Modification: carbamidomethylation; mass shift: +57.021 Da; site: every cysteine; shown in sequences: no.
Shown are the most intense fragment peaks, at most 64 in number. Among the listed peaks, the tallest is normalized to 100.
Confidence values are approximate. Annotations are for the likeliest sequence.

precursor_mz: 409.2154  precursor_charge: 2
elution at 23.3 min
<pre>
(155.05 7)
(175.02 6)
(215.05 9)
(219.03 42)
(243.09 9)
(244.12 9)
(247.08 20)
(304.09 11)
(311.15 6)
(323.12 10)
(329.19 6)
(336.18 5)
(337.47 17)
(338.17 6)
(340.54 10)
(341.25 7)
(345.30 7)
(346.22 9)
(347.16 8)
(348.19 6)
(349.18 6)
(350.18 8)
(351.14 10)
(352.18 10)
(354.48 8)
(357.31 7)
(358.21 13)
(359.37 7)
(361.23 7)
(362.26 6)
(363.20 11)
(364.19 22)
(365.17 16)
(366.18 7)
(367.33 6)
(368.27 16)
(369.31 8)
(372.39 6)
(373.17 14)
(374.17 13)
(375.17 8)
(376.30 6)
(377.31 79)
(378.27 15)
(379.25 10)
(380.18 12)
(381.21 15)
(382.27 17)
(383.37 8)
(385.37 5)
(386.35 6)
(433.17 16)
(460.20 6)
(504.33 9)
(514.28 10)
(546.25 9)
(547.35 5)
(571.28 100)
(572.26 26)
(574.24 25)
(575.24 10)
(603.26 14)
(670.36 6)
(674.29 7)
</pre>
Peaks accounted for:
| m/z | ion |
|---|---|
| 244.12 | y2+ +PK |
| 358.21 | y3+ +N |
| 514.28 | y5+ +GV |
| 571.28 | y6+ +G |
| 670.36 | y7+ +V |
| 247.08 | b2+ +M[Oxidation]V |
| 304.09 | b3+ +G |
| 361.23 | b4+ +G |
| 460.20 | b5+ +V |
| 574.24 | b6+ +N |
| 341.25 | y3-NH3+ |
| 219.03 | a2+ |
| 546.25 | a6+ |
| 572.26 | y6+ M+1 |
| 575.24 | b6+ M+1 |
First choice: M[Oxidation]VGGVNPK
Confidence in the match: 99%
Theoretical neutral mass: 816.4164 Da; Mass error: -0.2 ppm; Bond coverage: 6 of 7; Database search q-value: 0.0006; Protein: Succinate--CoA ligase [ADP-forming] subunit alpha, mitochondrial (TCDM_08325, V5B829); Organism: Trypanosoma cruzi

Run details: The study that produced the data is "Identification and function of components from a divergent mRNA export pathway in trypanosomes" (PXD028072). The sample was taken from Trypanosoma cruzi Dm28c. The study looks for protein interactors of the mRNA export factors TcSub2 and TceIF4AIII in Trypanosoma cruzi, to find new parts of the trypanosome mRNA maturation and export machinery. Each bait purification is paired with a wild-type control purification. Recorded for this sample: strain: Dm28c; genotype: wild type. Protease for the digest: trypsin. The spectra were recorded on LTQ Orbitrap XL ETD. MS2 resolution: low (0.5 m/z tolerance).